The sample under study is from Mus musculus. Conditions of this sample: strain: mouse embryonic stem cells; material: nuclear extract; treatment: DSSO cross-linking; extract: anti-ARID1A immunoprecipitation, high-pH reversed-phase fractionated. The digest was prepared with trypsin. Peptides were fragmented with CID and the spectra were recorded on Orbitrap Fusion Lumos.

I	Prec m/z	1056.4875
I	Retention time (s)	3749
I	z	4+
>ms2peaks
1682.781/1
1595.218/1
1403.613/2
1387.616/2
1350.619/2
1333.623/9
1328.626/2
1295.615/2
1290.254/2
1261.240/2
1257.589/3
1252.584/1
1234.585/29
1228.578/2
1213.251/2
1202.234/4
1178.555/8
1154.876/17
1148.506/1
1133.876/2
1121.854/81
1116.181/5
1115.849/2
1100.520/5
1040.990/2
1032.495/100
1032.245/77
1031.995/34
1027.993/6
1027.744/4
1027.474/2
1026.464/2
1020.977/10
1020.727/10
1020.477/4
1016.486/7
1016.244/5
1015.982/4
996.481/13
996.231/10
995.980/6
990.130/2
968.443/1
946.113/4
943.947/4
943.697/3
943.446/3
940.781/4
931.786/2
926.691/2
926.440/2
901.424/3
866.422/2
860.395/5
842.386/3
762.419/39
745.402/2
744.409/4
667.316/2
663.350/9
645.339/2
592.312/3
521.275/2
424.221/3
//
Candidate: SGPLS[Phospho]PAAVPGNQM[Oxidation]PPRPPSGQSDSIMHPSMNQSSIAQDR
Confidence: 0.65
Next best: S[Phospho]GPLSPAAVPGNQM[Oxidation]PPRPPSGQSDSIMHPSMNQSSIAQDR, 0.15
Localization is not certain.
Precursor neutral mass: 4221.921 Da
Peak identities, taking the likeliest candidate:
m/z 1333.623: y12
m/z 667.316: y12(2+)
m/z 901.424: y16(2+)
m/z 940.781: y26(3+)
m/z 1121.854: y31(3+)
m/z 1154.876: y32(3+)
m/z 1178.555: y33(3+)
m/z 1202.234: y34(3+)
m/z 1234.585: y35(3+)
m/z 1290.254: y36(3+)
m/z 1020.477: y38(4+)
m/z 860.395: b9
m/z 1403.613: b14
m/z 424.221: b5-98
m/z 521.275: b6-98
m/z 592.312: b7-98
m/z 663.350: b8-98
m/z 762.419: b9-98
m/z 842.386: b9-18
m/z 1031.995: prec-98(4+)
m/z 1020.727: y38(4+) M+1
m/z 1020.977: y38(4+) M+2
m/z 1032.245: prec-98(4+) M+1
m/z 1032.495: prec-98(4+) M+2